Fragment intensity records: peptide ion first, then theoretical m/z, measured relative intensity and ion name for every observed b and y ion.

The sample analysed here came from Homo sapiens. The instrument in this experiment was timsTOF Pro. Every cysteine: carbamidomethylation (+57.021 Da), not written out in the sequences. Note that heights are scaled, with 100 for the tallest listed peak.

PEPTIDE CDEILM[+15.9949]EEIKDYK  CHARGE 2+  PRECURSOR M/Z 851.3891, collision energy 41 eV
(276.06,31) "b2"
(310.18,50) "y2"
(405.11,100) "b3"
(518.19,81) "b4"
(553.30,46) "y4"
(631.28,72) "b5"
(666.38,15) "y5"
(795.42,15) "y6"
(907.35,26) "b7"
(924.47,58) "y7"
(1036.40,12) "b8"
(1071.50,10) "y8"
(1184.59,52) "y9"
(1392.60,30) "b11"

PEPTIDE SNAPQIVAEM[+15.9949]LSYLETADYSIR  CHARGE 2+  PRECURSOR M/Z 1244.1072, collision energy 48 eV
(538.30,25) "y4"
(653.33,100) "y5"
(710.38,31) "b7"
(724.36,31) "y6"
(781.42,35) "b8"
(825.41,43) "y7"
(910.46,49) "b9"
(954.45,62) "y8"
(1067.54,46) "y9"
(1230.60,10) "y10"

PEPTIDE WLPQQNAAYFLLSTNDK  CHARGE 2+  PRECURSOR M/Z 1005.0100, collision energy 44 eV
(262.14,100) "y2"
(300.17,90) "b2"
(564.26,64) "y5"
(677.35,24) "y6"
(767.38,98) "b6"
(790.43,88) "y7"
(838.42,48) "b7"
(937.50,80) "y8"
(1171.60,64) "y10"
(1332.67,100) "b11"
(1484.74,86) "y13"

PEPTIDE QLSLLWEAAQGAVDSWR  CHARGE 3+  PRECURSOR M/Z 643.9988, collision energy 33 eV
(242.15,50) "b2"
(495.24,100) "y9^2"
(555.35,72) "b5"
(563.26,88) "y4"
(733.36,11) "y6"
(790.38,21) "y7"
(918.44,53) "y8"

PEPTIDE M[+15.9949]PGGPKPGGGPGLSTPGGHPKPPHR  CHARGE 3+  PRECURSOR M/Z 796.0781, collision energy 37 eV
(245.10,34) "b2"
(302.12,11) "b3"
(359.14,23) "b4"
(366.22,26) "y6^2"
(409.23,26) "y3"
(475.23,27) "b11^2"
(503.74,30) "b12^2"
(506.28,72) "y4"
(540.30,82) "y10^2"
(584.29,57) "b6"
(590.82,22) "y11^2"
(603.80,34) "b14^2"
(634.38,15) "y5"
(654.32,5) "b15^2"
(690.88,19) "y13^2"
(719.39,32) "y14^2"
(731.36,25) "b17^2"
(731.43,28) "y6"
(738.36,37) "b8"
(767.92,36) "y15^2"
(795.38,100) "b9"
(796.43,66) "y16^2"
(828.40,38) "b19^2"
(852.40,33) "b10"
(853.45,33) "y18^2"
(868.49,14) "y7"
(901.97,42) "y19^2"
(940.98,31) "b21^2"
(1014.55,37) "y21^2"
(1043.06,24) "y22^2"
(1071.57,16) "y23^2"
(1079.59,5) "y10"
(1106.56,24) "b24^2"
(1120.10,21) "y24^2"
(1180.63,12) "y11"
(1267.67,11) "y12"
(1307.64,12) "b15"

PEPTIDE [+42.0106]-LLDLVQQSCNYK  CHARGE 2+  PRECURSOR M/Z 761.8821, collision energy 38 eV
(269.19,29) "b2"
(310.18,15) "y2"
(384.21,100) "b3"
(424.22,30) "y3"
(497.30,13) "b4"
(584.25,11) "y4"
(596.37,29) "b5"
(671.28,26) "y5"
(799.34,7) "y6"
(927.40,24) "y7"
(1026.47,34) "y8"
(1254.58,13) "y10"

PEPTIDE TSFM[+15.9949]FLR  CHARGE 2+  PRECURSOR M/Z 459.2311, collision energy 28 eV
(288.20,50) "y2"
(435.27,89) "y3"
(483.19,62) "b4"
(582.31,69) "y4"
(729.38,100) "y5"
(816.41,53) "y6"

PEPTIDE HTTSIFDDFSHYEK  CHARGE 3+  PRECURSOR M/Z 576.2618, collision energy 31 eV
(239.11,36) "b2"
(276.16,33) "y2"
(332.16,65) "y5^2"
(340.16,14) "b3"
(344.18,26) "b6^2"
(405.69,30) "y6^2"
(427.19,97) "b4"
(439.22,100) "y3"
(459.20,23) "b8^2"
(463.21,36) "y7^2"
(520.72,49) "y8^2"
(540.28,60) "b5"
(576.25,33) "b10^2"
(576.28,71) "y4"
(594.25,28) "y9^2"
(663.31,79) "y5"
(687.35,6) "b6"
(726.31,20) "b12^2"
(790.84,28) "b13^2"
(802.37,11) "b7"
(810.38,7) "y6"
(917.40,18) "b8"
(925.41,41) "y7"
(1040.43,28) "y8"
(1064.47,7) "b9"
(1151.50,7) "b10"
(1187.50,12) "y9"

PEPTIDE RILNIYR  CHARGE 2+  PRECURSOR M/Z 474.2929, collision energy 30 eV
(270.19,60) "b2"
(338.18,54) "y2"
(451.27,44) "y3"
(497.32,61) "b4"
(565.31,100) "y4"
(610.40,38) "b5"
(678.39,45) "y5"
(773.47,40) "b6"
(791.48,32) "y6"

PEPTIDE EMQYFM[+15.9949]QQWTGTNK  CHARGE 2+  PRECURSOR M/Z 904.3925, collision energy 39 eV
(362.20,92) "y3"
(389.15,52) "b3"
(419.22,55) "y4"
(520.27,87) "y5"
(552.21,71) "b4"
(706.35,100) "y6"
(834.41,30) "y7"
(846.32,14) "b6"
(962.47,84) "y8"
(1109.50,12) "y9"
(1256.57,45) "y10"
(1419.64,45) "y11"

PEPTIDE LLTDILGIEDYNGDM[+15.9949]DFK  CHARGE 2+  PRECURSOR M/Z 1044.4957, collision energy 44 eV
(227.18,27) "b2"
(294.18,5) "y2"
(328.22,30) "b3"
(409.21,22) "y3"
(443.25,81) "b4"
(556.24,6) "y4"
(556.33,100) "b5"
(669.42,46) "b6"
(671.27,27) "y5"
(726.44,38) "b7"
(728.29,29) "y6"
(839.52,21) "b8"
(842.33,17) "y7"
(968.57,11) "b9"
(1005.40,26) "y8"
(1083.59,11) "b10"
(1120.43,23) "y9"
(1249.47,39) "y10"
(1362.55,11) "y11"
(1419.57,21) "y12"
(1532.66,25) "y13"

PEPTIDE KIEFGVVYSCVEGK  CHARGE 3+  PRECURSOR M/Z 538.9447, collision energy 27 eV
(333.18,82) "y3"
(340.16,86) "y6^2"
(371.23,100) "b3"
(421.69,91) "y7^2"
(592.28,20) "y5"
(674.39,21) "b6"
(679.31,61) "y6"
(773.46,71) "b7"
(842.37,43) "y7"

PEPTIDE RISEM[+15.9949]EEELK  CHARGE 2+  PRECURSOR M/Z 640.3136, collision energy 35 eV
(260.20,45) "y2"
(486.27,100) "b4"
(518.28,12) "y4"
(633.30,26) "b5"
(762.35,45) "b6"
(891.39,47) "b7"
(1020.43,35) "b8"
(1123.52,64) "y9"
(1133.51,38) "b9"